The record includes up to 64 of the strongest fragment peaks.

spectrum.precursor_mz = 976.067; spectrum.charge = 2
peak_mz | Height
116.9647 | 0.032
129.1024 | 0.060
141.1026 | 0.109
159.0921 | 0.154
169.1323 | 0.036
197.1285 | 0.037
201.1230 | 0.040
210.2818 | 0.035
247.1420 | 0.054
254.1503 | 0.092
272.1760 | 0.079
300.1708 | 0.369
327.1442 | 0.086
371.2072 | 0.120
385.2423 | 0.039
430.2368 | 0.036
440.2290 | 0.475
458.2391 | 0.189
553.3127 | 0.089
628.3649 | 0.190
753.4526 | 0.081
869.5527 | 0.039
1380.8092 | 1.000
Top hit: IWASIPVSIDLKPIAEAK [0.90]
Elemental formula: C92H151N21O25
Monoisotopic mass: 1950.1190 Da
Cleavages seen: 6 of 17
Protein: Alanine--tRNA ligase (alaS, O34526)
Measured neutral mass: 1950.119 Da
Residues the ladder does not order: I1-W2, P6-D10, L11-K12, P13-K18
Identified fragments: y1-H2O at 129.1024, imm. W at 159.0921, int(PV-CO) at 169.1323, int(PV) at 197.1285, y2-NH3 at 201.1230, a2 at 272.1760, b2 at 300.1708, b3 at 371.2072, b4-H2O at 440.2290, b4 at 458.2391, b5-H2O at 553.3127, y6 at 628.3649, y8 at 869.5527, y13 at 1380.8092

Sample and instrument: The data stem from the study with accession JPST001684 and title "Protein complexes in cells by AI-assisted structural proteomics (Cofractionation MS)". Biological source: Bacillus subtilis subsp. subtilis str. 168. Protein digestion was performed with trypsin. Spectrometer: Q Exactive.